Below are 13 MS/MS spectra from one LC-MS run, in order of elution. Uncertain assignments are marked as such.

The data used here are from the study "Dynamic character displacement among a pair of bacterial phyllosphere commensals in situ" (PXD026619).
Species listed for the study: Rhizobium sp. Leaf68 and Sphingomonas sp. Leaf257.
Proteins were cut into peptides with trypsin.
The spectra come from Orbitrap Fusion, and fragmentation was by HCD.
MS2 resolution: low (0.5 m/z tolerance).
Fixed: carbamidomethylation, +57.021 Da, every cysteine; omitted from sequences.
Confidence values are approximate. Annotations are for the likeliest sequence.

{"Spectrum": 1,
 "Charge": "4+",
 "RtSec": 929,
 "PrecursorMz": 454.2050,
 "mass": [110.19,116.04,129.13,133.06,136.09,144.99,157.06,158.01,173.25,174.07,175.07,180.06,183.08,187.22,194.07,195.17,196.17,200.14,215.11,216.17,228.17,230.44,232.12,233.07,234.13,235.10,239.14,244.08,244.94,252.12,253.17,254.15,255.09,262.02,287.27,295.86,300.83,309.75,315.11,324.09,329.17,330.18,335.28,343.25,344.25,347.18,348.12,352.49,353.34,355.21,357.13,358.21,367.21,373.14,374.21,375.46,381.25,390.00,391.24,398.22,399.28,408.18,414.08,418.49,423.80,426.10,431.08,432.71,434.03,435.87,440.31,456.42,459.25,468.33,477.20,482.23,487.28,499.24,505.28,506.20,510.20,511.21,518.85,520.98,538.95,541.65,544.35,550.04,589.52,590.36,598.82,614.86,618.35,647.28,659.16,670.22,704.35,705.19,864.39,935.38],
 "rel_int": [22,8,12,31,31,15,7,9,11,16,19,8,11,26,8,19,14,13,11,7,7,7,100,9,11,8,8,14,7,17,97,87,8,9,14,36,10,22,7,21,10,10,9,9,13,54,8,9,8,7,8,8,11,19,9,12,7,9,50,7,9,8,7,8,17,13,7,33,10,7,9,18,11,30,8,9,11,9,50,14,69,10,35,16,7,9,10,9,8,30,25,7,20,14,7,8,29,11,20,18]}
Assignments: 175.07 is y1 +R, 232.12 is y2 +G, 347.18 is y3 +N[Deamidated], 510.20 is y4 +Y, 647.28 is y5 +H, 704.35 is y6 +G, 864.39 is y7 +C, 432.71 is y7++, 935.38 is y8 +A, 468.33 is y8++, 518.85 is y9++ +T, 598.82 is y10++ +C, 391.24 is b3 +RPH, 505.28 is b4 +N, 253.17 is b4++, 618.35 is b5 +L, 309.75 is b5++, 440.31 is b7++ +CT, 157.06 is y1-H2O, 215.11 is y2-NH3, 329.17 is y3-H2O, 487.28 is b4-H2O, 129.13 is a1, 110.19 is H immonium, 136.09 is Y immonium, 506.20 is b4 iso1, 511.21 is y4 iso1, 705.19 is y6 iso1
Ranking:
1) RPHNLCTACGHYN[Deamidated]GR, 0.98

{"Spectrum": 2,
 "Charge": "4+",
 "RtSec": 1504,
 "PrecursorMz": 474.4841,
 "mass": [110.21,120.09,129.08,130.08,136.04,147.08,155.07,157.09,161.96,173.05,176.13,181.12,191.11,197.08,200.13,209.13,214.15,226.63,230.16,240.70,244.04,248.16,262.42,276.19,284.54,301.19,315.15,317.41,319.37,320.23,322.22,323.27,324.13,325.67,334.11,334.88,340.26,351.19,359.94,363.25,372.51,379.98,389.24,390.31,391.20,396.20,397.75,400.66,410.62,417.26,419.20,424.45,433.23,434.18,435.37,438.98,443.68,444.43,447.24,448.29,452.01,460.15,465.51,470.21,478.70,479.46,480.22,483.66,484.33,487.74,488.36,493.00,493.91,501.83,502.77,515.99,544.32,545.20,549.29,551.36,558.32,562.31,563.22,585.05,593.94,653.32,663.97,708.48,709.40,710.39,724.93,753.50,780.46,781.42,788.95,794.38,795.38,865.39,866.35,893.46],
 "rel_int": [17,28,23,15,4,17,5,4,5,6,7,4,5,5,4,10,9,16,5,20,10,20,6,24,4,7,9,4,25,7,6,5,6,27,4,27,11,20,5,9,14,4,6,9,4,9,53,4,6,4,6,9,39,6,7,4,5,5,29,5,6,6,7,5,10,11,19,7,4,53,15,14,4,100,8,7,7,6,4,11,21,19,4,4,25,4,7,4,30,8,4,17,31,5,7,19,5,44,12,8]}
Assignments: no ion series assigned
Ranking: not identified

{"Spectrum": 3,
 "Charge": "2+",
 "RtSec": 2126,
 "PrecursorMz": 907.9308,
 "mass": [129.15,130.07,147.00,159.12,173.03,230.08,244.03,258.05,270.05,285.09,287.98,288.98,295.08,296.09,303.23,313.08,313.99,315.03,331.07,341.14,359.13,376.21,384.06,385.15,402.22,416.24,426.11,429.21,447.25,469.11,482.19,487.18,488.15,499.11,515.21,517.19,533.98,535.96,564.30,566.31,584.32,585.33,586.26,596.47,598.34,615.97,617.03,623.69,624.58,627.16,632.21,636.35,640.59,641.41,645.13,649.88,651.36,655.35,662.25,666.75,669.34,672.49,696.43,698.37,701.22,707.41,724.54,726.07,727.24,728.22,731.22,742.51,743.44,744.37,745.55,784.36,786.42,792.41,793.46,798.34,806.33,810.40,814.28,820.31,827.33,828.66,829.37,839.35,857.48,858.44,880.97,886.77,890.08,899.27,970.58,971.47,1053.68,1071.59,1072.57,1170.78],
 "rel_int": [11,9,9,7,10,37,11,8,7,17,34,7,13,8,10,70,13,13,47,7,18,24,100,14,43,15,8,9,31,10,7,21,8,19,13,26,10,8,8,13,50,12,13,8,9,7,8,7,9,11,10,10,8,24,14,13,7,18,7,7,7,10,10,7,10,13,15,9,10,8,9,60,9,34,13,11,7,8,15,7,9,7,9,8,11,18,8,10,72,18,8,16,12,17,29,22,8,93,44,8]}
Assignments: 147.00 is y1 +K, 376.21 is y3 +TQ, 447.25 is y4 +A, 584.32 is y5 +H, 655.35 is y6 +A, 742.51 is y7 +S, 857.48 is y8 +D, 970.58 is y9 +I, 1071.59 is y10 +T, 649.88 is y12++ +QV, 707.41 is y13++ +D, 793.46 is y15++ +TA, 159.12 is b1 +[Carbamyl]-D, 230.08 is b2 +A, 331.07 is b3 +T, 402.22 is b4 +A, 517.19 is b5 +D, 645.13 is b6 +Q, 744.37 is b7 +V, 129.15 is y1-H2O, 566.31 is y5-H2O, 698.37 is y13-H2O++, 313.08 is b3-H2O, 384.06 is b4-H2O, 499.11 is b5-H2O, 627.16 is b6-H2O, 727.24 is b7-NH3, 827.33 is b8-H2O, 303.23 is a3, 429.21 is y4-H2O or y8++, 385.15 is b4-H2O iso1, 585.33 is y5 iso1, 743.44 is y7 iso1, 745.55 is b7 iso1, 858.44 is y8 iso1, 971.47 is y9 iso1, 1072.57 is y10 iso1
Ranking:
1) [Carbamyl]-DATADQVTIDSAHATQK, 0.90

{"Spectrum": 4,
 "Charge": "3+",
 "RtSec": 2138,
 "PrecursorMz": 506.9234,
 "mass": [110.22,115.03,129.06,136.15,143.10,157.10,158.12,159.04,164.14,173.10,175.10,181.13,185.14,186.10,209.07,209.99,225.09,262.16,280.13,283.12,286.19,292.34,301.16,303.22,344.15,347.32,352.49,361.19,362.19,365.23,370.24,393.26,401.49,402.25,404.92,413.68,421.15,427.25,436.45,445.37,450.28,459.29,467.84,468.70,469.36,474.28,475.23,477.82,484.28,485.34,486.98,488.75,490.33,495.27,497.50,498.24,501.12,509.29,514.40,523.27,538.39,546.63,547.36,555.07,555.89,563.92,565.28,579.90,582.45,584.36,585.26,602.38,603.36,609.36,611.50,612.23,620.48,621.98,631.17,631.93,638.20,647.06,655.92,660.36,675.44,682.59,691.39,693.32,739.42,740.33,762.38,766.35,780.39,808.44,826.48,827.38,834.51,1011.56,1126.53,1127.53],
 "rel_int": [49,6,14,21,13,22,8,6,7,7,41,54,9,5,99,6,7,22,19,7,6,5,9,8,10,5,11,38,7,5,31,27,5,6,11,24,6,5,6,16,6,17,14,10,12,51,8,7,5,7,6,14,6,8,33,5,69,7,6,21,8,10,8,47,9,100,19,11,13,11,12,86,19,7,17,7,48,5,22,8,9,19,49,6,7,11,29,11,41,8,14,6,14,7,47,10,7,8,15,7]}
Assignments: 175.10 is y1 +R, 361.19 is y2 +W, 474.28 is y3 +L, 602.38 is y4 +Q, 739.42 is y5 +H, 370.24 is y5++, 826.48 is y6 +S, 413.68 is y6++, 477.82 is y7++ +Q, 1011.56 is y8 +G, 1126.53 is y9 +N[Deamidated], 563.92 is y9++, 620.48 is y10++ +L, 655.92 is y11++ +A, 691.39 is y12++ +A, 209.07 is b2 +HA, 280.13 is b3 +A, 393.26 is b4 +L, 565.28 is b6 +N[Deamidated]G, 283.12 is b6++, 693.32 is b7 +Q, 347.32 is b7++, 780.39 is b8 +S, 459.29 is b9++ +H, 523.27 is b10++ +Q, 579.90 is b11++ +L, 157.10 is y1-H2O, 344.15 is y2-NH3, 584.36 is y4-H2O, 808.44 is y6-H2O, 404.92 is y6-H2O++, 611.50 is y10-H2O++, 262.16 is b3-H2O, 490.33 is b5-H2O, 762.38 is b8-H2O, 450.28 is b9-H2O++, 181.13 is a2, 365.23 is a4, 501.12 is p-H2O+++, 110.22 is H immonium, 362.19 is y2 iso1, 475.23 is y3 iso1, 603.36 is y4 iso1, 740.33 is y5 iso1, 827.38 is y6 iso1, 1127.53 is y9 iso1
Ranking:
1) HAALN[Deamidated]GQSHQLWR, 0.98

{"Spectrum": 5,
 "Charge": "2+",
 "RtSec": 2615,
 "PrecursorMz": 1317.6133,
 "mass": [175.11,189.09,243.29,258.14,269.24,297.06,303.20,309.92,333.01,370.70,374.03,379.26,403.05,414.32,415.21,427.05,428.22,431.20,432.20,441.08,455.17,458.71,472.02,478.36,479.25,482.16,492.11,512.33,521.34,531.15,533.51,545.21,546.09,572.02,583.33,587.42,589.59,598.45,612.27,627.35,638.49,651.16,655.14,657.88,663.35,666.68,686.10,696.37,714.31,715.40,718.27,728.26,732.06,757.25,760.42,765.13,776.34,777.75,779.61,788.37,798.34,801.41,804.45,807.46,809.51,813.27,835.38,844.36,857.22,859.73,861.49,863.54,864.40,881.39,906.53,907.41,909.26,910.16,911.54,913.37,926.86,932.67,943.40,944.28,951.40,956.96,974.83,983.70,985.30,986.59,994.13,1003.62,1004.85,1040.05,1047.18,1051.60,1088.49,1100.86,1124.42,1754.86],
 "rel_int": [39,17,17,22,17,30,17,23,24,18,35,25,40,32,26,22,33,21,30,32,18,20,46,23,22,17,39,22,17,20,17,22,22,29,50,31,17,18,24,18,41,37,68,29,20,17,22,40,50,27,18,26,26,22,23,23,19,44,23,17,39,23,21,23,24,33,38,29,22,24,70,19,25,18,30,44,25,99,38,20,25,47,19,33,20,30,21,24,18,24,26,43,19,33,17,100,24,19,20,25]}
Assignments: 175.11 is y1 +R, 303.20 is y2 +Q, 374.03 is y3 +A, 804.45 is y7, 861.49 is y8 +G, 932.67 is y9 +A, 1003.62 is y10 +A, 627.35 is y12++ +SY, 813.27 is y15++ +DEQ, 258.14 is b2 +KE, 651.16 is b5 +TYE, 779.61 is b6 +Q, 951.40 is b8 +TA, 844.36 is y8-NH3, 986.59 is y10-NH3, 863.54 is b7-NH3, 1754.86 is b16-H2O
Ranking:
1) KETYEQTAGDEQSYAAGPYAVAQR via the M+1 peak, 0.98

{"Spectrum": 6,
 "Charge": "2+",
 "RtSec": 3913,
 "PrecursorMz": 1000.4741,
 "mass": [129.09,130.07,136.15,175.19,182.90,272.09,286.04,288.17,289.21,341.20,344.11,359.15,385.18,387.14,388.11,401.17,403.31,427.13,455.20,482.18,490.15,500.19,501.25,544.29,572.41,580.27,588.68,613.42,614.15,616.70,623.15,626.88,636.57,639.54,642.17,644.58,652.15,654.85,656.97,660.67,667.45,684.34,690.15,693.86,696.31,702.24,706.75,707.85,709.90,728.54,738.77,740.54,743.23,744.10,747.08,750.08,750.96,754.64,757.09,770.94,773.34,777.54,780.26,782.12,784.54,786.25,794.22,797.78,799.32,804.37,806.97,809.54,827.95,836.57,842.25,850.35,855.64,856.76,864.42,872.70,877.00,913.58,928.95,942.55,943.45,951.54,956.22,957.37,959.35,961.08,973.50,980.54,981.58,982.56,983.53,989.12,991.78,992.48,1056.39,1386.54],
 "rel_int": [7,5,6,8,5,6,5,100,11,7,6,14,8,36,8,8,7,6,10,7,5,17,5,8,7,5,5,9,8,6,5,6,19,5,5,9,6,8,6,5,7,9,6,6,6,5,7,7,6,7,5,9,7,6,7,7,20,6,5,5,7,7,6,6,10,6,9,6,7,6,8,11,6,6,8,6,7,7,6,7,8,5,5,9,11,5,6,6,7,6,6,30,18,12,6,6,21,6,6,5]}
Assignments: 175.19 is y1 +R, 403.31 is y3 +DI, 809.54 is y6 +YKD, 636.57 is y11++, 1386.54 is y12 +D, 806.97 is y14++ +II, 942.55 is y17++ +GDV, 387.14 is b4, 500.19 is b5 +I, 613.42 is b6 +I, 842.25 is b9 +DGG, 385.18 is y3-H2O, 482.18 is b5-H2O, 359.15 is a4, 288.17 is y2 or b3, 991.78 is p-NH3++, 136.15 is Y immonium, 388.11 is b4 iso1
Ranking:
1) DGDVIIDGGNSFYKDDIR via the M+1 peak, 0.99

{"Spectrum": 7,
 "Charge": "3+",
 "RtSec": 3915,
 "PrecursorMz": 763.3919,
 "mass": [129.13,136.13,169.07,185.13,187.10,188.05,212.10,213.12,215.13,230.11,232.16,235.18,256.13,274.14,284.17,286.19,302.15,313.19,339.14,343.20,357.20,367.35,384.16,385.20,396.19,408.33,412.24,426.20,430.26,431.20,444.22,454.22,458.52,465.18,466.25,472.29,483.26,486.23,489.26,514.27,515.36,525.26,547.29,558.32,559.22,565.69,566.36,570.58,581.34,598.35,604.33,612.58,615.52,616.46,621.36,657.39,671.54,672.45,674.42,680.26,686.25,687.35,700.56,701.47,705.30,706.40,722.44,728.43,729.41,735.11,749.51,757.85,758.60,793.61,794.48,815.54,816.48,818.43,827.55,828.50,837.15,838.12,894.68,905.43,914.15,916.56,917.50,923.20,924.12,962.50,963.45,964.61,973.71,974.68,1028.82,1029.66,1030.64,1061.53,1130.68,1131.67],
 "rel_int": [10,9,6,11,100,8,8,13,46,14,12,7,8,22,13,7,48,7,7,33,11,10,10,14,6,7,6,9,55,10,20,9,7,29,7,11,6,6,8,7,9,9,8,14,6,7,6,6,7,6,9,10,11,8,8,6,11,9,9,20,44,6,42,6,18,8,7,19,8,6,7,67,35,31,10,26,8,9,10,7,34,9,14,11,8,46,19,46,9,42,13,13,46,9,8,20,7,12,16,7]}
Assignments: 430.26 is y4, 558.32 is y5 +K, 671.54 is y6 +L, 728.43 is y7 +G, 815.54 is y8 +S, 408.33 is y8++, 916.56 is y9 +T, 1029.66 is y10 +I, 515.36 is y10++, 1130.68 is y11 +T, 615.52 is y12++ +V, 700.56 is y14++ +GL, 793.61 is y16++ +AN[Deamidated], 837.15 is y17++ +S, 894.68 is y18++ +D, 923.20 is y19++ +G, 973.71 is y20++ +T, 215.13 is b2 +DV, 343.20 is b3 +Q, 444.22 is b4 +T, 129.13 is y1-H2O, 412.24 is y4-H2O, 426.20 is b4-H2O, 483.26 is b5-H2O, 598.35 is b6-H2O, 621.36 is b13-H2O++, 187.10 is a2, 431.20 is y4 iso1, 559.22 is y5 iso1, 729.41 is y7 iso1, 816.48 is y8 iso1, 917.50 is y9 iso1, 1030.64 is y10 iso1, 1131.67 is y11 iso1
Ranking:
1) DVQTGDSAN[Deamidated]GLVTITSGLKPGEK, 0.95

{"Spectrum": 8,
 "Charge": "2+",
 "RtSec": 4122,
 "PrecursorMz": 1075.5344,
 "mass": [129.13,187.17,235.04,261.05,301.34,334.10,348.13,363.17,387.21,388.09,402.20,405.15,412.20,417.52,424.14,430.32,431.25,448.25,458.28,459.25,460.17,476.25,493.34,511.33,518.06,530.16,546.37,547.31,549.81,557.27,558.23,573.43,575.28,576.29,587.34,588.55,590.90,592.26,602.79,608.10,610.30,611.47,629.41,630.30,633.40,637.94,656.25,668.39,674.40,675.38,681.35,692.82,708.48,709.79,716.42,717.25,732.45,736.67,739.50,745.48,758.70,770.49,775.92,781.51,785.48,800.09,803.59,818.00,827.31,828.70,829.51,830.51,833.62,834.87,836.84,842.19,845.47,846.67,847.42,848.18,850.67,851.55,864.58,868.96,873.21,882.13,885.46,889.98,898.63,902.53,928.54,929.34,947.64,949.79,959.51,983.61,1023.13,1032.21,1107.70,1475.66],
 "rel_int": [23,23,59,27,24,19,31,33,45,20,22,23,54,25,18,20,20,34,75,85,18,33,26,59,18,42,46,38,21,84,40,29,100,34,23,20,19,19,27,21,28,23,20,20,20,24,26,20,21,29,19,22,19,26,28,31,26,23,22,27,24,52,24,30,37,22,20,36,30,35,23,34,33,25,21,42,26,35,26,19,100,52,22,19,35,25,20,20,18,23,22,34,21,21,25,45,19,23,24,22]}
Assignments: 402.20 is y4, 459.25 is y5 +G, 546.37 is y6 +S, 716.42 is y8 +GL, 845.47 is y9 +E, 902.53 is y10 +G, 959.51 is y11 +G, 1475.66 is y16, 873.21 is y19++ +AVV, 235.04 is b2 +SM[Oxidation], 348.13 is b3 +I, 405.15 is b4 +G, 476.25 is b5 +A, 575.28 is b6 +V, 674.40 is b7 +V, 129.13 is y1-H2O, 885.46 is y10-NH3, 387.21 is b4-H2O, 458.28 is b5-H2O, 557.27 is b6-H2O, 656.25 is b7-H2O, 928.54 is b10-H2O, 448.25 is a5, 460.17 is y5 iso1, 558.23 is b6-H2O iso1, 576.29 is b6 iso1
Ranking:
1) SM[Oxidation]IGAVVGSQPFGGEGLSGTGPK via the M+1 peak, 0.99

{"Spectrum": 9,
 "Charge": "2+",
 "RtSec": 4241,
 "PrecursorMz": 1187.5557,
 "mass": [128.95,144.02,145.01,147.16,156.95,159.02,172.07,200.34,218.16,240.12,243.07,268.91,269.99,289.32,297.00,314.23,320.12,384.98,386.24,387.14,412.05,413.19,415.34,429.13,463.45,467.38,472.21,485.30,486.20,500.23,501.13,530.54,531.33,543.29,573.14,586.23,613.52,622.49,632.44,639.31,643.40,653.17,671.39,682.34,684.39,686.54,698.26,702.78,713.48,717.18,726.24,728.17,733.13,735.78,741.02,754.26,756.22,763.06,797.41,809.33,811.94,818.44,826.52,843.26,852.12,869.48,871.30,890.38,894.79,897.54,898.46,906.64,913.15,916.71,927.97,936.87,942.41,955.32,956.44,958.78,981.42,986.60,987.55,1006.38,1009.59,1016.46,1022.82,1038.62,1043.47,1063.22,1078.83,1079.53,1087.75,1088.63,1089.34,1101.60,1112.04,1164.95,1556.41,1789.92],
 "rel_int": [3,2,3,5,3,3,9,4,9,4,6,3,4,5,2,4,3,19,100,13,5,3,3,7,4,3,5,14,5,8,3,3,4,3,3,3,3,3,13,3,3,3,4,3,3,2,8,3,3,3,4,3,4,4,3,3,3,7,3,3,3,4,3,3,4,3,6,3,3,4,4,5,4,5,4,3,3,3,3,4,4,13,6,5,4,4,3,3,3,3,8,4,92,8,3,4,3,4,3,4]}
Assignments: 147.16 is y1 +K, 218.16 is y2 +A, 289.32 is y3 +A, 386.24 is y4 +P, 485.30 is y5 +V, 632.44 is y6 +F, 818.44 is y8 +SV, 986.60 is y10 +PA, 1101.60 is y11 +D, 1789.92 is y18, 1087.75 is y22++, 413.19 is b4, 956.44 is b10, 467.38 is y5-H2O, 713.48 is y7-H2O, 1043.47 is a11, 387.14 is y4 iso1, 486.20 is y5 iso1, 987.55 is y10 iso1
Ranking:
1) LSPN[Deamidated]GDSQGVDDSDPASVFVPAAK, 0.95

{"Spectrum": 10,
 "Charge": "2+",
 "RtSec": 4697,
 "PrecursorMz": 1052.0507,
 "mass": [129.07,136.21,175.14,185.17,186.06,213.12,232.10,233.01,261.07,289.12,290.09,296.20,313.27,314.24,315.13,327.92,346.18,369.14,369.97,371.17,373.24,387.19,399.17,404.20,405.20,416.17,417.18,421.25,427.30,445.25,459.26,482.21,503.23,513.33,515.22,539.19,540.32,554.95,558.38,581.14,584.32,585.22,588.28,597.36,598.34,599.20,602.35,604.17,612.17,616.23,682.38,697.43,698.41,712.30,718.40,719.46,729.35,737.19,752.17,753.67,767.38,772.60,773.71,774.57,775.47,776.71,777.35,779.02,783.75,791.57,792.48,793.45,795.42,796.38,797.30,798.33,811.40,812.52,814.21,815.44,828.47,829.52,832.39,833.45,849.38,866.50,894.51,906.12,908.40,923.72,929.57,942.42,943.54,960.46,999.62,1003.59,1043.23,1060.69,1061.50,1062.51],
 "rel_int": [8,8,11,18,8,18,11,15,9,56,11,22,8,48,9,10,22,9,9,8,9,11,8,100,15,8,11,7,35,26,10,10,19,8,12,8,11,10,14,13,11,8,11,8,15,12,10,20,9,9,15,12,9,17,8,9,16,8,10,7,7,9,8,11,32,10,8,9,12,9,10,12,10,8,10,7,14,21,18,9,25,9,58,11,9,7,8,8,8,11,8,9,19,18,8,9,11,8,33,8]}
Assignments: 175.14 is y1 +R, 232.10 is y2 +G, 289.12 is y3 +G, 404.20 is y4 +N[Deamidated], 503.23 is y5 +V, 604.17 is y6 +T, 718.40 is y7 +N, 775.47 is y8 +G, 832.39 is y9 +G, 960.46 is y10 +Q, 1061.50 is y11 +T, 213.12 is b2 +VI, 314.24 is b3 +T, 445.25 is b4 +M, 558.38 is b5 +L, 729.35 is b7 +GN, 828.47 is b8 +V, 929.57 is b9 +T, 387.19 is y4-NH3, 942.42 is y10-H2O, 296.20 is b3-H2O, 427.30 is b4-H2O, 540.32 is b5-H2O, 597.36 is b6-H2O, 712.30 is b7-NH3, 811.40 is b8-NH3, 185.17 is a2, 1043.23 is p-H2O++, 405.20 is y4 iso1, 829.52 is b8 iso1, 833.45 is y9 iso1, 1062.51 is y11 iso1
Ranking:
1) VITMLGNVTLTQGGNTVN[Deamidated]GGR, 0.95

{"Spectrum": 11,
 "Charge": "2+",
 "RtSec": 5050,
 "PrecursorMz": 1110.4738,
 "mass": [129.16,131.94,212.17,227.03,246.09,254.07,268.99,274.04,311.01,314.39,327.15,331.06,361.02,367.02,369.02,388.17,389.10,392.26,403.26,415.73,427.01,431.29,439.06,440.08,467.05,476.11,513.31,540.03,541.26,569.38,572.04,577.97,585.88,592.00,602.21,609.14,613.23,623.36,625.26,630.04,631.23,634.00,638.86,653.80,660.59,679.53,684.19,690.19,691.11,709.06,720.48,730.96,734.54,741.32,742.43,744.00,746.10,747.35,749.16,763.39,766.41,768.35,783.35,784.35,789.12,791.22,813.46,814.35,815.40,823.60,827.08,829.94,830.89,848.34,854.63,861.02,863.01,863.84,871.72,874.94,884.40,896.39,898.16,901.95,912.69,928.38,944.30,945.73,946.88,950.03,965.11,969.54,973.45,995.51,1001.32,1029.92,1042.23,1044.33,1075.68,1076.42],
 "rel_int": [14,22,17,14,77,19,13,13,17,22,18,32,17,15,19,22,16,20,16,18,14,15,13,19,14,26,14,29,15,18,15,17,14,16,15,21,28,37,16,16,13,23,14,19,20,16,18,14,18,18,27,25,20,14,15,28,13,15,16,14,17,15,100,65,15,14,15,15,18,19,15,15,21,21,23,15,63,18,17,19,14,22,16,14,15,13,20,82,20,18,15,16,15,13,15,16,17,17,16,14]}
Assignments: 246.09 is y2 +AR, 361.02 is y3 +D, 476.11 is y4 +D, 623.36 is y5 +F, 783.35 is y6 +C, 896.39 is y7 +I, 945.73 is y16++, 331.06 is b3 +TND, 630.04 is b6 +PN[Deamidated]S, 815.40 is b8 +AN, 613.23 is b6-NH3, 684.19 is b7-NH3, 884.40 is b9-H2O, 602.21 is a6, 784.35 is y6 iso1
Ranking:
1) TNDPN[Deamidated]SANSQFFICFDDAR, 0.65
2) TNDPNSAN[Deamidated]SQFFICFDDAR, 0.10
3) TN[Deamidated]DPNSANSQFFICFDDAR, 0.05
Same sequence; the site is what is uncertain.

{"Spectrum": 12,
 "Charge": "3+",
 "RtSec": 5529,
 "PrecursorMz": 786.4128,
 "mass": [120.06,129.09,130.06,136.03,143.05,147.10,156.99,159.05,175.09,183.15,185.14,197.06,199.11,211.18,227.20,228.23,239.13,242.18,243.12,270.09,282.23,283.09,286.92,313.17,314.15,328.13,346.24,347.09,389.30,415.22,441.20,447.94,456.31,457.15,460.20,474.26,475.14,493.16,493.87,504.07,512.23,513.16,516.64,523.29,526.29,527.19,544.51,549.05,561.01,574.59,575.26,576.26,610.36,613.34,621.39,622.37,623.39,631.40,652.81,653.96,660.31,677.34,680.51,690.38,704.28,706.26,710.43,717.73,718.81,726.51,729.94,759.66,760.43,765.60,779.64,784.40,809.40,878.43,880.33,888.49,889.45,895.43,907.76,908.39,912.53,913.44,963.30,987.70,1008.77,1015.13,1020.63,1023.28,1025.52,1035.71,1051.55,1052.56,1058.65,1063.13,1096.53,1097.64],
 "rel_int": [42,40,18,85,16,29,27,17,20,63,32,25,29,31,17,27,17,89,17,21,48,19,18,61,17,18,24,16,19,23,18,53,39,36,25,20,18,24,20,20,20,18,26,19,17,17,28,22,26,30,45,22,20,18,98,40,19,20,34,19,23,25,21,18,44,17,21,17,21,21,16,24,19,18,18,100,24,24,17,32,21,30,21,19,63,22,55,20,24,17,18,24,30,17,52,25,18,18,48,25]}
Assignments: 147.10 is y1 +K, 346.24 is y3 +QA, 474.26 is y4 +Q, 621.39 is y5 +F, 784.40 is y6 +Y, 912.53 is y7 +Q, 1025.52 is y8 +L, 1096.53 is y9 +A, 1023.28 is y17++, 1058.65 is y18++ +A, 129.09 is b2 +GA, 242.18 is b3 +L, 313.17 is b4 +A, 460.20 is b5 +F, 575.26 is b6 +N[Deamidated], 888.49 is b9 +GKQ, 1051.55 is b10 +Y, 526.29 is b10++, 574.59 is b11++ +P, 631.40 is b12++ +I, 456.31 is y4-H2O, 895.43 is y7-NH3, 120.06 is F immonium, 136.03 is Y immonium, 576.26 is b6 iso1, 622.37 is y5 iso1, 889.45 is b9 iso1, 913.44 is y7 iso1, 1052.56 is b10 iso1, 1097.64 is y9 iso1
Ranking:
1) GALAFN[Deamidated]GKQYPIALQYFQQAK, 0.90

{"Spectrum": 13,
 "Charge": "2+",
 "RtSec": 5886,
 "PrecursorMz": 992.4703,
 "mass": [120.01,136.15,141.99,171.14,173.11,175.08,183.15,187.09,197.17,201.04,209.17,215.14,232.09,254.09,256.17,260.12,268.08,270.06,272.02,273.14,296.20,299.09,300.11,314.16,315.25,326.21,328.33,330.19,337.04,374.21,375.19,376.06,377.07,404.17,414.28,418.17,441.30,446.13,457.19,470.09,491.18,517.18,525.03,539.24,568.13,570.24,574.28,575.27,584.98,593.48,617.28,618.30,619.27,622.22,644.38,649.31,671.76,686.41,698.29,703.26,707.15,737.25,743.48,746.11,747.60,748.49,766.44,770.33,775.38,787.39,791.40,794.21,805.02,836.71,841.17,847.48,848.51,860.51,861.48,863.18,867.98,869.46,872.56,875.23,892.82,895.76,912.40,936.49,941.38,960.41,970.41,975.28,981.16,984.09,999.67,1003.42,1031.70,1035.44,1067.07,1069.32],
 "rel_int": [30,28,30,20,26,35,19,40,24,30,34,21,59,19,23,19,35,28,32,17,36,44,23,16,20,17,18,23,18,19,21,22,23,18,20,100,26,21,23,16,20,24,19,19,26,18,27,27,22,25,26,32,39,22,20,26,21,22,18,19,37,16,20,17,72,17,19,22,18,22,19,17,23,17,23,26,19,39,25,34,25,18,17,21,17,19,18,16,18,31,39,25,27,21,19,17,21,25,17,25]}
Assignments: 175.08 is y1 +R, 232.09 is y2 +G, 418.17 is y3 +W, 618.30 is y5 +TV, 860.51 is y7 +IE, 201.04 is b2 +LS, 314.16 is b3 +L, 960.41 is b9, 183.15 is b2-H2O, 296.20 is b3-H2O, 173.11 is a2, 517.18 is y4 or a5, 136.15 is Y immonium, 861.48 is y7 iso1
Ranking:
1) LSLACDGENYIETVWGR via the M+1 peak, 0.99